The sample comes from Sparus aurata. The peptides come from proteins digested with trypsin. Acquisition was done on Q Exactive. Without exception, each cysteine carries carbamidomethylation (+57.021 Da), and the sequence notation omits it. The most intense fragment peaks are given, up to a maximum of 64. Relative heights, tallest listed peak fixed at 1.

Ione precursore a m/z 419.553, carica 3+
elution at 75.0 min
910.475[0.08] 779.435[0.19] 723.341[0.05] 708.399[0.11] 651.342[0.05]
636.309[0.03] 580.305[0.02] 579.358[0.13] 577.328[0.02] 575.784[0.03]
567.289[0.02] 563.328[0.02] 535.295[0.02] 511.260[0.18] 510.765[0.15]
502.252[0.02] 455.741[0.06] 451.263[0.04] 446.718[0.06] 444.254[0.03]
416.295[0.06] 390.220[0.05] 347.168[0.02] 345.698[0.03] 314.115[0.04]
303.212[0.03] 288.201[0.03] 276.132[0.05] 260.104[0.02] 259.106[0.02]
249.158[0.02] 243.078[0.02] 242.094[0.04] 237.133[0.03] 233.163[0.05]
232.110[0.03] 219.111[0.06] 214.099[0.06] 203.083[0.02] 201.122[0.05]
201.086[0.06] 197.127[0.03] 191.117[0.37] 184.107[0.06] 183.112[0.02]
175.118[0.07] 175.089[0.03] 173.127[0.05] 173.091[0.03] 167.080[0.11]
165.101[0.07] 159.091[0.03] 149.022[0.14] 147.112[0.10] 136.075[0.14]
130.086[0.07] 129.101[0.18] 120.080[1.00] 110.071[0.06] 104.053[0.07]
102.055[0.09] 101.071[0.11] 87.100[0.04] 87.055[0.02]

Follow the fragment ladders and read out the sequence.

Precursor record: m/z 419.553 | charge 3+ | neutral mass 1255.637 Da.

With water plus a proton (19.018) as the starting point, the y ladder from the C-terminus reads:
y1 147.112: +128.094 = K
y2 303.212: +156.100 = R
y3 416.295: +113.083 = L/I
y4 579.358: +163.063 = Y
y5 708.399: +129.041 = E
y6 779.435: +71.036 = A
y7 910.475: +131.040 = M
Subtract the last y ion from the whole peptide (MH+): 346.17 = unidentified residues

b series, read from the N-terminus, beginning at a proton (1.007):
b2 219.111: +218.104 = a gap (could be A + F, in either order)
b3 347.168: +128.057 = Q

Reading, N- to C-terminus: (218.104 Da)QMAEYLRK (unresolved stretches are given as masses). L is written for L/I.

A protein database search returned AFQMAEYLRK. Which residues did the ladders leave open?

Gap 218.104 -> AF (218.106)
Calculated mass 1255.638 Da; observed 1255.637 Da.

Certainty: 99%
Fragment annotation:
101.07 imm Q
102.06 imm E
104.05 imm M
120.08 imm F
129.10 y1-H2O+
130.09 y1-NH3+
136.08 imm Y
147.11 y1+
173.09 int(AE-CO)
175.09 int(MA-CO)
191.12 a2+
201.09 int(AE)
203.08 int(MA)
219.11 b2+
232.11 int(QM-CO)
260.10 int(QM)
276.13 int(FQ)
303.21 y2+
345.70 y5-H2O++
347.17 b3+
390.22 y6++
416.30 y3+
455.74 y7++
510.77 y8-H2O++
511.26 y8-NH3++
579.36 y4+
708.40 y5+
779.44 y6+
910.48 y7+